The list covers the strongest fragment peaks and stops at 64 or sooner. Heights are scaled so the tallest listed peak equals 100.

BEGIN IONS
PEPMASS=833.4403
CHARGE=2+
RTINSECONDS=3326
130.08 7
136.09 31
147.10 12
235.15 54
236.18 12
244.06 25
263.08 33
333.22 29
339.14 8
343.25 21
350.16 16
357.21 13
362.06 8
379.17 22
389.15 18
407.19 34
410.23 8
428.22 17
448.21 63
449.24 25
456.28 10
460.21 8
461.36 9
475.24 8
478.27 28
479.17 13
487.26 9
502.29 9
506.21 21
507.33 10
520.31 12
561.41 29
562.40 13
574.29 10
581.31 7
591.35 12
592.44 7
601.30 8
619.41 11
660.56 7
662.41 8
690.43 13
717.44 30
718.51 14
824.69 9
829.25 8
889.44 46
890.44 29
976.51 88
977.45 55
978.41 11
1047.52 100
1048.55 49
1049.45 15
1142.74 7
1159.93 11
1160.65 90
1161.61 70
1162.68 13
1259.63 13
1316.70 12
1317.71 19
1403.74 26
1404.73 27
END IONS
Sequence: VYSGVLASGDGVIN[+0.9840]SVK
Probability correct: 98%
Modifications: deamidation on N14; Theoretical neutral mass: 1664.8621 Da; Error: +2.4 ppm; Backbone bonds with an ion: 13 of 16; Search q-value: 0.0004
Peak identities: y1-NH3 (130.08); Y immonium (136.09); y1 (147.10); a2 (235.15); b2 (263.08); y3 (333.22); b3 (350.16); a4 (379.17); b4-H2O (389.15); b4 (407.19); y4 (448.21); y4 isotope (449.24); a5 (478.27); b5 (506.21); b5 isotope (507.33); y5 (561.41); y5 isotope (562.40); a6 (591.35); b6-H2O (601.30); b6 (619.41); y6 (660.56); a7 (662.41); b7 (690.43); y7 (717.44); y7 isotope (718.51); prec-H2O++ (824.69); y9 (889.44); y9 isotope (890.44); y10 (976.51); y10 isotope (977.45); y11 (1047.52); y11 isotope (1048.55); y12-H2O (1142.74); y12 (1160.65); y12 isotope (1161.61); y13 (1259.63); y14 (1316.70); y15 (1403.74); y15 isotope (1404.73)

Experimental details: The enzyme used for digestion was trypsin. Spectra from Orbitrap Fusion, fragmentation method HCD. The fragment scans are low resolution (about ±0.5 m/z).